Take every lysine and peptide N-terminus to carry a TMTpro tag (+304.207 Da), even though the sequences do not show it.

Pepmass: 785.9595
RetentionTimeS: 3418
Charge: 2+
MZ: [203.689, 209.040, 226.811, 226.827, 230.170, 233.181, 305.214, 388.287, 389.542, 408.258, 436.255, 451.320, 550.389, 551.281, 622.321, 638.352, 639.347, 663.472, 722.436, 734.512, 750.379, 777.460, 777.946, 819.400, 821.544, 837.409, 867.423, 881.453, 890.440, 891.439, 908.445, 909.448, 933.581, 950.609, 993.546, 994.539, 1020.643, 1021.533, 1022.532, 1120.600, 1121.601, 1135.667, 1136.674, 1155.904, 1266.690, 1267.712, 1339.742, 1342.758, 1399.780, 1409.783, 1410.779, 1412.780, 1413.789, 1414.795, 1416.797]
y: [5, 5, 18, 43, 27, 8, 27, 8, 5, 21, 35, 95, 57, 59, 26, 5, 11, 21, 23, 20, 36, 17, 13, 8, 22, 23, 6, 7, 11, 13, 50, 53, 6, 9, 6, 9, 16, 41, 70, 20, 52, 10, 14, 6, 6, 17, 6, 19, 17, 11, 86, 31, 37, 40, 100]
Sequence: MDAQSAIVK, secure
Mods: only the fixed ones; Chemical formula: C56[13C]14H121N13[15N]4O20S; Calculated monoisotopic mass: 1569.9046 Da; Precursor error: -0.1 ppm; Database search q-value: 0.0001; Species: Bdellovibrio bacteriovorus; Measured neutral mass: 1569.904 Da; Stretches of unproven order: none
Explained peaks: {"451.320": "y1+", "550.389": "y2+", "663.472": "y3+", "734.512": "y4+", "821.544": "y5+", "1020.643": "y7+", "1135.667": "y8+", "436.255": "b1+", "551.281": "b2+", "622.321": "b3+", "750.379": "b4+", "837.409": "b5+", "908.445": "b6+", "1021.533": "b7+", "1120.600": "b8+", "819.400": "b5-H2O+", "890.440": "b6-H2O+", "408.258": "a1+", "305.214": "whole tag", "909.448": "b6+ M+1", "1136.674": "y8+ M+1"}

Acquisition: The sample comes from Bdellovibrio bacteriovorus HD100. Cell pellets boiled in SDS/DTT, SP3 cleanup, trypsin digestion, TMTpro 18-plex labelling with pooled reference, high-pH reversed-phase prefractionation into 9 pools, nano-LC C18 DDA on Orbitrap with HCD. Experimental condition: strain: HD100 and K-12 MG1655; material: cell pellet; genotype: wild type; medium: Ca/HEPES buffer. The digest was prepared with trypsin. Instrument used: Orbitrap Fusion Lumos.